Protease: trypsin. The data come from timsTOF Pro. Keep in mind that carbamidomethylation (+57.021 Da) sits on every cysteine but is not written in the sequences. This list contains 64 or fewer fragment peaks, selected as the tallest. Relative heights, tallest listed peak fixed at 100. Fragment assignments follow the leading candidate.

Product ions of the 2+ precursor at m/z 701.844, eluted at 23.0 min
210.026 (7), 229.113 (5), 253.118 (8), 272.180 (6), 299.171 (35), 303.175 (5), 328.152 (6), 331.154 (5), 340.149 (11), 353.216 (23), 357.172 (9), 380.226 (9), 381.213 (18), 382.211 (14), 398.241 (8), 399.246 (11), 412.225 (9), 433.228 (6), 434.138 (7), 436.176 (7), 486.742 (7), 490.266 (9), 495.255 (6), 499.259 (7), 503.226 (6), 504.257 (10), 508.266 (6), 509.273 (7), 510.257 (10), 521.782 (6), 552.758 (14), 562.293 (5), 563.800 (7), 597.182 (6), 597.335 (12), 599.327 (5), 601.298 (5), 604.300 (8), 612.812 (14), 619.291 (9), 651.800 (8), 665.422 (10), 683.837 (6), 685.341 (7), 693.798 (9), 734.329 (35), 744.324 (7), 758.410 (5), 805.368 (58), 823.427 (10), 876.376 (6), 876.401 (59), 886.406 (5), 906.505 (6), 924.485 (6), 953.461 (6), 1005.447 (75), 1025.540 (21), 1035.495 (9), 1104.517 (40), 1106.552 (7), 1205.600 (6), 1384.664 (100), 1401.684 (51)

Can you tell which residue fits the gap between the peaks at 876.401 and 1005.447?
Gap: 129.046 | Match: glutamate (E) | Residue mass: 129.043

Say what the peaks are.
y(4) 490.266, y(6) +DE 734.329, y(7) +A 805.368, y(8) +A 876.401, y(9) +E 1005.447, y(9)++ 503.226, y(10) +V 1104.517, y(10)++ 552.758, b(3) +QAV 299.171, b(4) +V 398.241, y(5)-H2O 601.298, b(4)-H2O 380.226, b(4)-NH3 381.213, b(5)-H2O 509.273, b(5)-NH3 510.257

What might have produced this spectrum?
QAVVEAADEDTVR
Conf.: 0.99
Other candidates: n/a

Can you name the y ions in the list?
y4, y6, y7, y8, y9 and y10.

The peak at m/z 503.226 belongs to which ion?
m/z 503.226 corresponds to y(9)++, i.e. the last 9 residues (EAADEDTVR), charge 2+.

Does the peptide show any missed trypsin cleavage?
No missed sites.